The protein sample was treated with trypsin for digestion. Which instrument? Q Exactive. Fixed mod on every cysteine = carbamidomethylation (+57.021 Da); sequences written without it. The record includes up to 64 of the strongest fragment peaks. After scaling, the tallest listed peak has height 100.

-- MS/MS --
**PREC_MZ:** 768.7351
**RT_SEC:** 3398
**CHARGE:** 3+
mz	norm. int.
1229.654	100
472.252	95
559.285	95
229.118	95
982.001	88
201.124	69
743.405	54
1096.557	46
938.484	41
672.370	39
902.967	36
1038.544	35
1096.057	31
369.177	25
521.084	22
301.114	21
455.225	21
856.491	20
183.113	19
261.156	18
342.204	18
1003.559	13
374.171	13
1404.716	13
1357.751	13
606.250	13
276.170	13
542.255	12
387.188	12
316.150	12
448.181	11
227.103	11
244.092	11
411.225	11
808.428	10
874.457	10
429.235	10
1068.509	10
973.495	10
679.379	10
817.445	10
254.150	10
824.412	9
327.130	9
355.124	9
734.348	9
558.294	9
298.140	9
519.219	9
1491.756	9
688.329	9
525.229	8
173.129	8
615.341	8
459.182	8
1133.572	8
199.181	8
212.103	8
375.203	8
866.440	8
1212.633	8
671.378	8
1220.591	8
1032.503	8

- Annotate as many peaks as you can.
  a2 201.12
internal-PN 212.10
internal-PE 227.10
b2 229.12
internal-DQ 244.09
y2 261.16
internal-FK 276.17
internal-DIS-H2O 298.14
internal-GDQ 301.11
internal-DIS 316.15
b3 342.20
internal-PEF 374.17
y3 375.20
internal-DISA 387.19
b4-H2O 411.23
b4 429.24
internal-GDQF 448.18
y4-NH3 455.23
y4 472.25
y5-NH3 542.26
y10-NH3^2 558.29
y5 559.29
internal-PEFLAI 671.38
y6 672.37
y12^2 679.38
y7 743.41
y8 856.49
y15^2 874.46
y16^2 902.97
y17^2 938.48
y18-NH3^2 973.50
y18^2 982.00
y9 1003.56
y19^2 1038.54
y20^2 1096.06
y20^2 13C 1096.56
y11-NH3 1212.63
y11 1229.65
y12 1357.75

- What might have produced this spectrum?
  * IDISAGDQFKPEFLAISPNNK: firm